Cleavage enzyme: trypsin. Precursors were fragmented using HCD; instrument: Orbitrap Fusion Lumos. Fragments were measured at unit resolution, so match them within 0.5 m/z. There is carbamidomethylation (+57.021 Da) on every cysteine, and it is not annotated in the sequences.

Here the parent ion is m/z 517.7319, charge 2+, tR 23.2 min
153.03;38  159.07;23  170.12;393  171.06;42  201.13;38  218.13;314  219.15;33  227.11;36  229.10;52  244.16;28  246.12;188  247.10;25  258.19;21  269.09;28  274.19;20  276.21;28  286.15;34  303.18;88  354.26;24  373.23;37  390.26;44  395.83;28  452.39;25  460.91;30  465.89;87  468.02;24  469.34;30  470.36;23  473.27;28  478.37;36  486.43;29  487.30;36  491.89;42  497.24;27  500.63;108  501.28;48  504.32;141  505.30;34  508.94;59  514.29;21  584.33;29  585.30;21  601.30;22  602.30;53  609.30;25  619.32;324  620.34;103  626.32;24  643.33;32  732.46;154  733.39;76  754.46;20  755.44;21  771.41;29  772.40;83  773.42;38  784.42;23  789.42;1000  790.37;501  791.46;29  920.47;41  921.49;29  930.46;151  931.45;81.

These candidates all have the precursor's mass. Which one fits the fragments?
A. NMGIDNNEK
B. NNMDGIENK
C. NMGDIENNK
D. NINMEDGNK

NMGIDNNEK, option A.

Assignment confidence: 99%
Explained peaks: 218.13 (a(2)+) | 229.10 (b(2)-NH3+) | 246.12 (b(2)+) | 258.19 (y(2)-H2O+) | 276.21 (y(2)+) | 286.15 (b(3)-NH3+) | 303.18 (b(3)+) | 373.23 (y(3)-NH3+) | 390.26 (y(3)+) | 487.30 (y(4)-NH3+) | 504.32 (y(4)+) | 505.30 (y(4)+ 13C) | 514.29 (b(5)-NH3+) | 601.30 (y(5)-H2O+) | 602.30 (y(5)-NH3+) | 619.32 (y(5)+) | 620.34 (y(5)+ 13C) | 732.46 (y(6)+) | 733.39 (y(6)+ 13C) | 771.41 (y(7)-H2O+) | 772.40 (y(7)-NH3+) | 773.42 (y(7)-NH3+ 13C) | 789.42 (y(7)+) | 790.37 (y(7)+ 13C) | 920.47 (y(8)+) | 921.49 (y(8)+ 13C)